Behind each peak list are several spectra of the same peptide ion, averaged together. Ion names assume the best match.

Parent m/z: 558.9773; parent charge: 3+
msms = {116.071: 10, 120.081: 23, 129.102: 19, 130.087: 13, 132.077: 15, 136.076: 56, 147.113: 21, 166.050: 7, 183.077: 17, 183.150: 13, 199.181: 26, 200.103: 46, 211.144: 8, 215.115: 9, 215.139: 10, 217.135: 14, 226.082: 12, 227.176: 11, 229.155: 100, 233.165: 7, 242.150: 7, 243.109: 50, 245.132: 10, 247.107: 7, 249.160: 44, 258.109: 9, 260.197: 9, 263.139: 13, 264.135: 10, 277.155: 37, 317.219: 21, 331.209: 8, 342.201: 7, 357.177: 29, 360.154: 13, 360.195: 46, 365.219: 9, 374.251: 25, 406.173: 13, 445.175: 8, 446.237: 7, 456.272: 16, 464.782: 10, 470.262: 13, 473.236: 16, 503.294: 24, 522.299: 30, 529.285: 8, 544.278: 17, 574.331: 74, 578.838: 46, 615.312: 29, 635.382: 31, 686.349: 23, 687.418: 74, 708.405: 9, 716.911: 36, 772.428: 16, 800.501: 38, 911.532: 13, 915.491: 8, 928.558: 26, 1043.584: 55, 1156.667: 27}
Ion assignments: y1 +K (147.113); y3 +AR (374.251); y4 +E (503.294); y5 +A (574.331); y6 +L (687.418); y7 +L (800.501); y8 +Q (928.558); y8++ (464.782); y9 +D (1043.584); y9++ (522.299); y10 +I (1156.667); y10++ (578.838); y11++ +L (635.382); y12++ +Y (716.911); b2 +[Carbamyl]-AQ (243.109); b3 +Y (406.173); y1-H2O (129.102); y1-NH3 (130.087); y8-NH3 (911.532); y8-NH3++ (456.272); y12-NH3++ (708.405); y13-NH3++ (772.428); b2-NH3 (226.082); b5-NH3 (615.312); a2 (215.115); internal LI-CO (199.181); internal LI (227.176); internal QL (242.150); internal YL-CO (249.160); internal YL (277.155); internal LID (342.201); internal IDQ (357.177); internal LIDQ (470.262); imm Y (136.076)
Peptide: [Carbamyl]-AQYLIDQLLAEARK
Confidence: 99%
Calculated mass: 1673.9101 Da
Intensity explained: 65%
Order taken from the database: A1-Q2, A12-R13

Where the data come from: Source organism: Escherichia coli. Fragmentation | HCD.